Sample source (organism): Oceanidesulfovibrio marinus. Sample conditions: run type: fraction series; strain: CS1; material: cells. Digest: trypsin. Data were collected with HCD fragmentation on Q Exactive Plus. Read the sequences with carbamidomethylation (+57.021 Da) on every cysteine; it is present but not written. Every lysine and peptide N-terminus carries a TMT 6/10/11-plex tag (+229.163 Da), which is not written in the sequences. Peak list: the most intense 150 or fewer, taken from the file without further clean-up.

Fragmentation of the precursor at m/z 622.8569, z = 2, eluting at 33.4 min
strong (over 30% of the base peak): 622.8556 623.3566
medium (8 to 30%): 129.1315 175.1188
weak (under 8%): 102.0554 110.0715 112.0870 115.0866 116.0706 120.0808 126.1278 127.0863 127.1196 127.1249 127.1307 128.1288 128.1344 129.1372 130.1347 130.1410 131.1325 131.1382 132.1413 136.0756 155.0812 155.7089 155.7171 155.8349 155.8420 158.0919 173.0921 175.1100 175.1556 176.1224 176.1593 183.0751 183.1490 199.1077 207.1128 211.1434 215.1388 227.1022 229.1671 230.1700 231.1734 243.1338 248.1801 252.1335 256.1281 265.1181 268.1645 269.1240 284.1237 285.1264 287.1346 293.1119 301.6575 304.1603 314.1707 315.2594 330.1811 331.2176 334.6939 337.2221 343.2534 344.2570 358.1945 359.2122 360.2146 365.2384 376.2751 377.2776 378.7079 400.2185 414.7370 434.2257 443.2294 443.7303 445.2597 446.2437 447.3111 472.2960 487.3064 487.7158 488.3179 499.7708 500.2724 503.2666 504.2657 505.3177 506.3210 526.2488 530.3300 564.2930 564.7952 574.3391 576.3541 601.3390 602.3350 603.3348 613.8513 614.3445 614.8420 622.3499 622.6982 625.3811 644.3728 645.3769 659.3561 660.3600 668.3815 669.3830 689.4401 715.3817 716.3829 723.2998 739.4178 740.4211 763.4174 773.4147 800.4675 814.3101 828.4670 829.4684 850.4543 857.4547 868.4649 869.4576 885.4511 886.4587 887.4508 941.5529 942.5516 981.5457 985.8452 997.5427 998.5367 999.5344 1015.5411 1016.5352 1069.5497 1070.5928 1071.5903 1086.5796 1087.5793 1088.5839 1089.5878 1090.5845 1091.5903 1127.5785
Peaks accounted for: 102.0554 (Imm-E), 112.0870 (Imm-R-17), 126.1278 (tag reporter), 127.1196 (tag reporter), 127.1249 (tag reporter), 127.1307 (tag reporter), 128.1288 (tag reporter), 128.1344 (tag reporter), 129.1315 (tag reporter), 129.1372 (tag reporter), 130.1347 (tag reporter), 130.1410 (tag reporter), 131.1325 (tag reporter), 131.1382 (tag reporter), 132.1413 (tag reporter M+1), 158.0919 (y1-17), 175.1188 (y1), 176.1224 (y1 M+1), 230.1700 (tag ion), 231.1734 (tag ion M+1), 287.1346 (y2-17), 304.1603 (y2), 331.2176 (a1), 359.2122 (b1), 360.2146 (b1 M+1), 400.2185 (y3-17), 472.2960 (b2), 530.3300 (y4), 601.3390 (b3), 613.8513 (p-18^2+), 614.3445 (p-17^2+), 614.8420 (p-17^2+ M+1), 622.8556 (p^2+), 623.3566 (p^2+ M+1), 644.3728 (y5), 645.3769 (y5 M+1), 715.3817 (b4), 716.3829 (b4 M+1), 773.4147 (y6), 800.4675 (a5), 828.4670 (b5), 829.4684 (b5 M+1), 941.5529 (b6), 942.5516 (b6 M+1), 1070.5928 (b7), 1071.5903 (b7 M+1)
Best match: ELENIIER
ID confidence: almost certain
Runners-up: n/a
Mods: only the fixed ones | Formula: C51[13C]4H94N13[15N]O18 | Monoisotopic mass: 1243.6975 Da | Cleavages seen: 7 of 7 | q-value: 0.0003 | Neutral mass: 1243.699 Da | Order taken from the database: none
Further peaks fit a co-eluting peptide: ESGVGPELEAYEK (3+, m/z 622.67): 376.2751 (y1), 446.2437 (b2), 503.2666 (b3), 505.3177 (y2), 602.3350 (b4), 659.3561 (b5), 668.3815 (y3), 739.4178 (y4), 868.4649 (y5), 885.4511 (b7), 981.5457 (y6), 998.5367 (b8), 1127.5785 (b9)